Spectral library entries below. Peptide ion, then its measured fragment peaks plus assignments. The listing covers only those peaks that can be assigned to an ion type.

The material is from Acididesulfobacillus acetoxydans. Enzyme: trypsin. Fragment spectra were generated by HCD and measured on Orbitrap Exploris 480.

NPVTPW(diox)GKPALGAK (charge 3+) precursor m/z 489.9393
1. x=129.103 y=63 = y_1-H2O
2. x=130.086 y=8 = y_1-NH3
3. x=147.114 y=14 = y_1
4. x=184.108 y=9 = a_2
5. x=275.171 y=8 = y_3
6. x=278.679 y=13 = y_6++
7. x=294.144 y=8 = b_3-NH3
8. x=451.924 y=18 = y_13+++
9. x=480.275 y=12 = y_9++
10. x=528.799 y=100 = y_10++
11. x=556.349 y=52 = y_6
12. x=579.323 y=39 = y_11++
13. x=741.469 y=13 = y_8
14. x=1056.596 y=12 = y_10
Certainty: 90%